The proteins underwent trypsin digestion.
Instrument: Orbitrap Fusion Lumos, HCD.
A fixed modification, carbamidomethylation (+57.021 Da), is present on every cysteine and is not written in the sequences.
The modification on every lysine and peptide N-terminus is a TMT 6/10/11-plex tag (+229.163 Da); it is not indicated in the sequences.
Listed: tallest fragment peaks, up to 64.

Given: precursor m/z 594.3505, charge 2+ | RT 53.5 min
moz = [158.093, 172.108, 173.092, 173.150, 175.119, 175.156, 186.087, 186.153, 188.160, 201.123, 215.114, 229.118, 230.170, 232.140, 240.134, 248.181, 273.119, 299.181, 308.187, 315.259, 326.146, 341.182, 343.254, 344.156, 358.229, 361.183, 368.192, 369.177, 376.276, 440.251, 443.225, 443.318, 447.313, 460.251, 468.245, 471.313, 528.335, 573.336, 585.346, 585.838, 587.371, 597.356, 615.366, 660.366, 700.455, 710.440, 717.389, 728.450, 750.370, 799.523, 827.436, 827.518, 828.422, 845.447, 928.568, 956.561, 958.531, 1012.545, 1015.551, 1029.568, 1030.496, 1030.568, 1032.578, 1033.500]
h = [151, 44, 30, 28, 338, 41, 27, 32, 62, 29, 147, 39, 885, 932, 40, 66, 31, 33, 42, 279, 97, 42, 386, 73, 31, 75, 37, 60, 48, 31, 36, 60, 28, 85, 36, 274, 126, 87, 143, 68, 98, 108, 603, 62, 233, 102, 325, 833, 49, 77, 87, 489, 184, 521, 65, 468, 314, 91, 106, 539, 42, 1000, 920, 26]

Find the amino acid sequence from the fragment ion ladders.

The precursor has m/z 594.3505 and charge 2+, which gives a neutral mass of 1186.686 Da.

The y ladder begins at 19.018 (water plus a proton) and is read from the C-terminus:
y1 175.119: +156.101 = R
y2 232.140: +57.021 = G
y3 361.183: +129.043 = E
y4 460.251: +99.068 = V
y5 573.336: +113.085 = L/I
y? 845.447: +272.111 = a gap, not read here
Last y -> MH+ (whole peptide): 342.25 = L/I with the terminal +229.16

b series, N-terminal residue first, counted from a proton (1.007):
b1 343.254: +342.247 = L/I with the terminal +229.16
b? 615.366: +272.112 = a gap, not read here
b? 728.450: +113.084 = L/I
b? 827.518: +99.068 = V
b? 956.561: +129.043 = E
From: last b ion; to: whole peptide (MH+ - H2O); difference: 213.12 = a gap (could be G + R, or N + V, in either order)

Putting the steps together: L(272.112 Da)LVEGR. This is not a full sequence. L is written for L/I.

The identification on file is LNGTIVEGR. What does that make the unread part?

- NGT: calculated 272.112, observed 272.112
Peptide mass: 1186.687 Da (calculated).

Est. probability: 99%
Identified fragments: 158.093: y1-17; 175.119: y1; 201.123: VE-28 internal; 215.114: y2-17; 229.118: VE internal; 230.170: tag ion; 232.140: y2; 273.119: NGT internal; 315.259: a1; 343.254: b1; 344.156: y3-17; 361.183: y3; 443.225: y4-17; 460.251: y4; 573.336: y5; 585.346: precursor-18(2+); 585.838: precursor-17(2+); 587.371: a4; 597.356: b4-18; 615.366: b4; 700.455: a5; 710.440: b5-18; 728.450: b5; 799.523: a6; 827.436: y8-18; 827.518: b6; 828.422: y8-17; 845.447: y8; 928.568: a7; 956.561: b7